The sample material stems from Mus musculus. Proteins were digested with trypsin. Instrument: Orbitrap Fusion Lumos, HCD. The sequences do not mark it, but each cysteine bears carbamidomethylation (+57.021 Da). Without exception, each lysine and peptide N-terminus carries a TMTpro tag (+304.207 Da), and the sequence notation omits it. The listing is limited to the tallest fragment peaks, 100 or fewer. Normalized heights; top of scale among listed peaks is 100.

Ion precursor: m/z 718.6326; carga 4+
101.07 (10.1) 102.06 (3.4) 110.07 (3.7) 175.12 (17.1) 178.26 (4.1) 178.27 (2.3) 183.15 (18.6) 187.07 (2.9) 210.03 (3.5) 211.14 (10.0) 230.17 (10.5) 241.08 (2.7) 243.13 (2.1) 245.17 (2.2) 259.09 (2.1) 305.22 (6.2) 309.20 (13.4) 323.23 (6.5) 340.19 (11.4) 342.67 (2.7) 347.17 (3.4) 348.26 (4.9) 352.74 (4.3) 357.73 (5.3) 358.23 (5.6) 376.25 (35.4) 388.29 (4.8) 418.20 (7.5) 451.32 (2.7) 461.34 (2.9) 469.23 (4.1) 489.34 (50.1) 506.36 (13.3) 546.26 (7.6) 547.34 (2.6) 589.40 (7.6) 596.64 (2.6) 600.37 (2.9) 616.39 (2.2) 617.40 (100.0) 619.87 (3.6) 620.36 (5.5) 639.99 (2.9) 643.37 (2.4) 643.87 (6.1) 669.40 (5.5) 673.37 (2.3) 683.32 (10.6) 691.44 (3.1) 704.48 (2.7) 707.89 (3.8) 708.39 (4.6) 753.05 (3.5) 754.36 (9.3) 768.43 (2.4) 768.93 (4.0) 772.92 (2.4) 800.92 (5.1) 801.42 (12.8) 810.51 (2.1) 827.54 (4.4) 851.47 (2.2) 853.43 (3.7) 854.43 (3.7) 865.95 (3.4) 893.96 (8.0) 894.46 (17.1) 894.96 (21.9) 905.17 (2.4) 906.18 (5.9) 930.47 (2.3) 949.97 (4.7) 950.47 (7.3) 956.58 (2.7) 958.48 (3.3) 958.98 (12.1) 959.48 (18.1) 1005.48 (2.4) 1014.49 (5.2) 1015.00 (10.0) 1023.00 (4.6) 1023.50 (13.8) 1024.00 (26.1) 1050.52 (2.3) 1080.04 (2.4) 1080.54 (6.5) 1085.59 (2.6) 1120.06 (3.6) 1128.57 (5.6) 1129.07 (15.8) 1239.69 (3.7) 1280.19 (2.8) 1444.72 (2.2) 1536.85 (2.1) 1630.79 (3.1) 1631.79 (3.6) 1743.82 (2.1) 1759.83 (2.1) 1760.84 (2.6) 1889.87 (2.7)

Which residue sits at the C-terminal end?
Arginine [R].

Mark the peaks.
175.12	y1
347.17	y3
418.20	y4
546.26	y5
683.32	y6
754.36	y7
853.43	y8
643.37	y9²⁺
707.89	y10²⁺
800.92	y12²⁺
893.96	y14²⁺
958.48	y15²⁺
1023.00	y16²⁺
376.25	b1
489.34	b2
617.40	b3
827.54	b5
956.58	b6
949.97	y15-NH3²⁺
1014.49	y16-NH3²⁺
600.37	b3-NH3
810.51	b5-NH3
348.26	a1
461.34	a2
589.40	a3
183.15	int PL-CO
187.07	int EG
211.14	int PL
241.08	int EE-H2O
243.13	int LE
259.09	int EE
340.19	int PLE
469.23	int PLEE
101.07	imm Q
102.06	imm E
110.07	imm H
305.22	intact tag
708.39	y10²⁺ isotope
854.43	y8 isotope
894.46	y14²⁺ isotope
894.96	y14²⁺ 2nd isotope
950.47	y15-NH3²⁺ isotope
1015.00	y16-NH3²⁺ isotope

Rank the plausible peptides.
ALQPLEEGEGEEKVAHQAGDR, near certain, 99%

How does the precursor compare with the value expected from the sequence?
Theoretical m/z 718.6328; mass error -0.2 ppm.

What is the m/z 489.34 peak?
At m/z 489.34: b2, corresponding to the first 2 residues (AL), charge 1+.